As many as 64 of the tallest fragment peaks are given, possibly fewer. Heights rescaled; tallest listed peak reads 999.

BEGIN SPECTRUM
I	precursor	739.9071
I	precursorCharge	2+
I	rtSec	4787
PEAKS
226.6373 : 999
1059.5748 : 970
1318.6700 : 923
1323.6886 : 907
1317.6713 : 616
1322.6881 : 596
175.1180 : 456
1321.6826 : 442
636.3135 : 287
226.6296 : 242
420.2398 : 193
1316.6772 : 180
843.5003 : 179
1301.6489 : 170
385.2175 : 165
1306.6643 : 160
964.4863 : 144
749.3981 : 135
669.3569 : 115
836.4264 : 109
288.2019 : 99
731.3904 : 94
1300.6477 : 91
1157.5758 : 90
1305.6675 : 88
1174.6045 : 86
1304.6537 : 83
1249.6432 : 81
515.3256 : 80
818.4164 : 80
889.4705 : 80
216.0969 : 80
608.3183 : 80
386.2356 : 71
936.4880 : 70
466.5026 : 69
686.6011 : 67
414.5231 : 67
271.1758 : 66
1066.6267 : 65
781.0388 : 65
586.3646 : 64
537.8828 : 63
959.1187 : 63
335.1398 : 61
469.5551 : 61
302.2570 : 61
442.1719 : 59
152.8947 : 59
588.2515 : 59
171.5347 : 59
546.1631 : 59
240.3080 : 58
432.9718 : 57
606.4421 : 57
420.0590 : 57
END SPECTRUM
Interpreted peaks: y1 (175.1180) | y2-NH3 (271.1758) | y2 (288.2019) | y3-NH3 (385.2175) | b1 (420.2398) | y4 (515.3256) | a3 (608.3183) | b3 (636.3135) | prec-NH3²⁺ (731.3904) | b4 (749.3981) | b5-H2O (818.4164) | b5 (836.4264) | y7 (843.5003) | a6 (936.4880) | b6 (964.4863) | y9 (1059.5748)
Possible identities:
1. (tmtpro)-DSELSQLNLR: near certain
PTMs: a TMTpro tag on the N-terminus | Elemental formula: C56[13C]7H108N16[15N]2O22 | Theoretical neutral mass: 1477.8061 Da | Precursor error: -4.4 ppm | Matched intensity: 30% | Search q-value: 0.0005 | Protein match: Myosin-7B (Myh7b, A2AQP0) | Position in protein: 1091-1100 | Species: Mus musculus | Order taken from the database: S2-E3, L7-N8

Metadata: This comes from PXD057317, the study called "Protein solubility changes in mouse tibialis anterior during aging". Species sampled: Mus musculus. Experimental condition: material: tibialis anterior muscle; fraction: 54. Proteolysis: trypsin. Fragmentation by HCD; spectra measured on Orbitrap Exploris 480.